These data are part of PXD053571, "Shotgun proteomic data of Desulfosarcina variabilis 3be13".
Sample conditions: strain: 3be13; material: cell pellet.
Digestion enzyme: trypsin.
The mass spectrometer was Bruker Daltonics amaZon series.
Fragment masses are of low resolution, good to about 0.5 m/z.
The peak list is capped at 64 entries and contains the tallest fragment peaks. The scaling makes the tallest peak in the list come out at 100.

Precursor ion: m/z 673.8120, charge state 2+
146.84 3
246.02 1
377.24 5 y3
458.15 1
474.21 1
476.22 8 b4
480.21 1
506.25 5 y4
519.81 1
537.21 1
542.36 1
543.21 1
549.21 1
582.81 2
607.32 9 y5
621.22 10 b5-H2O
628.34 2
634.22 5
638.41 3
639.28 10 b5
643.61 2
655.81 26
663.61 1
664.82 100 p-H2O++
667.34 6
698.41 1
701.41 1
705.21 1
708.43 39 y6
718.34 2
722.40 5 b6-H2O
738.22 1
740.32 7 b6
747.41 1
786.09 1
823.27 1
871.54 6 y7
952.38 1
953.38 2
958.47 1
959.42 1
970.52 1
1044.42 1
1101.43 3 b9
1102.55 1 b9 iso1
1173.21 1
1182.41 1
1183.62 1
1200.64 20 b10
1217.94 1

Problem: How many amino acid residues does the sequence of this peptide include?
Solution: 11 amino acid residues.

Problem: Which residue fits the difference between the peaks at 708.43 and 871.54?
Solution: The separation is 163.11, consistent with tyrosine (Y) at residue mass 163.06.

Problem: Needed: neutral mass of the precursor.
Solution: M = (m/z − 1.00728) × 2 = 1345.609 Da.

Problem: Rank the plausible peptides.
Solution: [Gln->pyro-Glu]-QYNSYTTEMVK (0.99)

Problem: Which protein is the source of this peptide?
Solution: 6-oxocyclohex-1-ene-1-carbonyl-CoA hydratase (DSCO28_67880, A0A5K8A107, Desulfosarcina ovata), residues 61 to 71 (shared; other genes: 2).

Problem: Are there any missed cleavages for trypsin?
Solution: Missed cleavages: none.

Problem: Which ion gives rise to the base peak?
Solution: m/z 664.82 represents p-H2O++, namely the whole peptide after loss of water.

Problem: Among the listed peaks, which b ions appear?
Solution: b4, b5, b6, b9 and b10.